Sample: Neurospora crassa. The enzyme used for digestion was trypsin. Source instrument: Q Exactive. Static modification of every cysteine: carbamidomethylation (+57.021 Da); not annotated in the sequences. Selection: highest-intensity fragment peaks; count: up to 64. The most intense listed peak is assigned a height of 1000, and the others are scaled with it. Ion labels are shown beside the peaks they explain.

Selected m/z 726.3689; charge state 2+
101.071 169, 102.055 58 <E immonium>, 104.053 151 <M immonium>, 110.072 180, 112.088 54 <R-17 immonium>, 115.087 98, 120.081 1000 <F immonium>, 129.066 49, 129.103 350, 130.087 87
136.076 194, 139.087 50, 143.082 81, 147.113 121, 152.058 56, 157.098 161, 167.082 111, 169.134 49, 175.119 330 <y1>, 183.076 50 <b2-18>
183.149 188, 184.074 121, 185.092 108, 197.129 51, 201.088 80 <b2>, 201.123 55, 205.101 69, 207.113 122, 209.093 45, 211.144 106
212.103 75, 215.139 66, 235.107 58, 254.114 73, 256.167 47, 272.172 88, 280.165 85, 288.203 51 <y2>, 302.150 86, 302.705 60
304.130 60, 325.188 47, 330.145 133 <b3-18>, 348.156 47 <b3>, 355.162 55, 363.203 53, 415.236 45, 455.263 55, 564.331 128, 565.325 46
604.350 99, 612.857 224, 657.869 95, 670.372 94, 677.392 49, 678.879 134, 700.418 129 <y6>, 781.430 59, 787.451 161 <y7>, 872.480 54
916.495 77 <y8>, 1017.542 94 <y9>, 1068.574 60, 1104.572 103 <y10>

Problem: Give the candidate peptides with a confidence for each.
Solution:
1. [+42.0106]-ASFSTESPLAMLR - 90%

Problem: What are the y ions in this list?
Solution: y1, y2, y6, y7, y8, y9 and y10.

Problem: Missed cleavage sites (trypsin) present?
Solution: No missed cleavages.

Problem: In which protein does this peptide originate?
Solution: Mitochondrial import receptor subunit tom40 (tom40, P24391), residues 2 to 14.

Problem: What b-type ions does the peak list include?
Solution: b2 and b3.